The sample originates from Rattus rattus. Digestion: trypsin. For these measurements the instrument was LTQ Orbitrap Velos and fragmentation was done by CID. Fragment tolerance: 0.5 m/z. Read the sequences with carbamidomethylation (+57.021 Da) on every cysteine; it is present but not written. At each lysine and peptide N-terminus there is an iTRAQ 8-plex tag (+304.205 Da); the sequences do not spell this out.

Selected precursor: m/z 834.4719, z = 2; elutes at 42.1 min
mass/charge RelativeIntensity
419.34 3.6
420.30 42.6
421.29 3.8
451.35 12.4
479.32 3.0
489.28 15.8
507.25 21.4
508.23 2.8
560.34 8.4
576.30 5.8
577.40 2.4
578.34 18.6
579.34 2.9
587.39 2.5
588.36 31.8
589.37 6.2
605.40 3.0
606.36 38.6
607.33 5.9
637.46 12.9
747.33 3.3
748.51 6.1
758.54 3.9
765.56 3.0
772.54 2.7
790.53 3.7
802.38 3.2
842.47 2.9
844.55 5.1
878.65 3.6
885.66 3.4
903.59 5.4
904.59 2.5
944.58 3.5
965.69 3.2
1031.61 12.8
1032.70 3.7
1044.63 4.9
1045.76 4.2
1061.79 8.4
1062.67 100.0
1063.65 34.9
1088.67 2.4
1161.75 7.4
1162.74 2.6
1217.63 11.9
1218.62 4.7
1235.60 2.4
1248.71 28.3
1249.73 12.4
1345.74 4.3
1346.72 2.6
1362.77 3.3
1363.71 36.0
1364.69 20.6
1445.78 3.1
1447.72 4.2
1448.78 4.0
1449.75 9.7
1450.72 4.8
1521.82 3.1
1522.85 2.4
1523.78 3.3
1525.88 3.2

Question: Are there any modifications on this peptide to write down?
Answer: The answer is no.

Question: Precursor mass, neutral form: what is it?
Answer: 1666.929 Da, which is the difference m/z − 1.00728 multiplied by 2.

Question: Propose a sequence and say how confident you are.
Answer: DSVPSLQGEK
How sure: very high

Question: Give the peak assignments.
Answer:
451.35  y1
637.46  y3
765.56  y4
878.65  y5
965.69  y6
1062.67  y7
1161.75  y8
1248.71  y9
420.30  b1
507.25  b2
606.36  b3
790.53  b5
903.59  b6
1031.61  b7
1088.67  b8
1217.63  b9
748.51  y4-NH3
1044.63  y7-H2O
489.28  b2-H2O
588.36  b3-H2O
772.54  b5-H2O
885.66  b6-H2O
479.32  a2
578.34  a3
421.29  b1 13C
508.23  b2 13C
607.33  b3 13C
904.59  b6 13C
1032.70  b7 13C
1063.65  y7 13C
1162.74  y8 13C
1218.62  b9 13C
1249.73  y9 13C

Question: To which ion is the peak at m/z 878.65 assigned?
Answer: It is y5 at m/z 878.65: the last 5 residues (LQGEK), charge 1+.

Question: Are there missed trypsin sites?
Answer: No, none.

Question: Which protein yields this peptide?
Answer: Protein max (Max, P52164, Rattus norvegicus), residues 48 to 57; number of other genes with the same peptide: 1.